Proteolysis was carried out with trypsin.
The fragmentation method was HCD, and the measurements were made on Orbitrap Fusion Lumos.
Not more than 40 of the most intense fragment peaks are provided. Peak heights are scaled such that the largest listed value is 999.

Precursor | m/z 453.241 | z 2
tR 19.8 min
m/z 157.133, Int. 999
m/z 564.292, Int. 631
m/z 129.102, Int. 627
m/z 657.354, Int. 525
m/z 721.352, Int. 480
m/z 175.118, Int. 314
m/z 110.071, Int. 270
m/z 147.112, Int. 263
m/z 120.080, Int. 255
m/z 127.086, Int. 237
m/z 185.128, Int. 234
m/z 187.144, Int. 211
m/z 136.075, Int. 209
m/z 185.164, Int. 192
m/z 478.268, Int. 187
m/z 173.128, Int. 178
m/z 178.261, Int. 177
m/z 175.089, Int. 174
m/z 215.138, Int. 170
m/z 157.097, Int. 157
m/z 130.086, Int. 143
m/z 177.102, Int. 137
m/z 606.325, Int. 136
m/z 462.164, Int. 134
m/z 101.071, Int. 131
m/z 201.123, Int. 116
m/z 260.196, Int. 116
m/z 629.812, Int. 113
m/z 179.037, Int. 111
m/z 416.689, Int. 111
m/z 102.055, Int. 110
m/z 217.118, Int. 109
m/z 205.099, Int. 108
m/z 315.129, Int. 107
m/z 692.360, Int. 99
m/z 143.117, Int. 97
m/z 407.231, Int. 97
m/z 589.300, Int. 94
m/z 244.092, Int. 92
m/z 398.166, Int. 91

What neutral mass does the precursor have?
With 1.00728 as the proton mass, (m/z − 1.00728) × 2 = 904.467 Da.

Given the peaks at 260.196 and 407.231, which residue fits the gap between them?
Peak-to-peak difference 147.035; matches methionine (M) with oxidation, residue mass 147.035.

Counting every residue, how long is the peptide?
The peptide has 8 residues.

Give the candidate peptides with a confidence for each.
1. ALDQAM(+15.99)IK [secure, 99%]

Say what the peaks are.
ion	m/z
y1 +K	147.112
y2 +I	260.196
y3 +M(+15.99)	407.231
y4 +A	478.268
y5 +Q	606.325
y6 +D	721.352
b2 +AL	185.128
y1-H2O	129.102
y1-NH3	130.086
y5-NH3	589.300
y6-CH4SO	657.354
a2	157.133
internal DQA	315.129
internal DQAM(+15.99)	462.164
Q immonium	101.071